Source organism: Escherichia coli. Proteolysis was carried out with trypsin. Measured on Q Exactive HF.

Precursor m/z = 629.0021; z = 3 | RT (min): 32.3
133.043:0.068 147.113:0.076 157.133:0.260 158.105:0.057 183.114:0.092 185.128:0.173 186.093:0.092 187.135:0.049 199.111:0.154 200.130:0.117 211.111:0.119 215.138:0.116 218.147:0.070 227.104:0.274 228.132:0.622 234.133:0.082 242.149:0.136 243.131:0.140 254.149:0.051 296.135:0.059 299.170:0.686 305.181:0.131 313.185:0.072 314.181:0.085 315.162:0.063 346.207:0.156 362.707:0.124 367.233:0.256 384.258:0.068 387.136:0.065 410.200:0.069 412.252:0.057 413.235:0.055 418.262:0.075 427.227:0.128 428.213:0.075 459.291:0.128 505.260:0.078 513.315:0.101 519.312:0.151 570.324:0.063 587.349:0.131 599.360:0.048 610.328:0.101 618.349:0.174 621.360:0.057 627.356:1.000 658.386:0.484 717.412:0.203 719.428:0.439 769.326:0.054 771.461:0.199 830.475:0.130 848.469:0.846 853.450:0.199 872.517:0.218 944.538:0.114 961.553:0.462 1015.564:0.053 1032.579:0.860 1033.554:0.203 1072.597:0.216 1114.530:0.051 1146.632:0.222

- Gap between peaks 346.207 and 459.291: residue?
  A difference of 113.084 is observed; it matches leucine or isoleucine (L/I), residue mass 113.084.

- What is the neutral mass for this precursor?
  Neutral mass: 1883.984 Da; formula: (m/z − 1.00728) × 3.

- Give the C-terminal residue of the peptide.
  Lysine, written K.

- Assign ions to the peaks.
  imm(C(cam)) at 133.043; y1 at 147.113; b4-NH3²⁺ at 199.111; y2 at 218.147; int(LGA) at 242.149; int(QLG) at 299.170; int(LAQ) at 313.185; b6²⁺ at 314.181; y4 at 346.207; b7²⁺ at 362.707; b8²⁺ at 427.227; y5 at 459.291; b5 at 513.315; y6-NH3 at 570.324; y6 at 587.349; a6 at 599.360; b6-NH3 at 610.328; b6 at 627.356; y7 at 658.386; b8 at 853.450; y9 at 872.517; b10 at 1114.530

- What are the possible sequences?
  LRGSVNPEC[Carbamidomethyl]TLAQLGAAK
Posterior probability: 0.99
Other candidates: none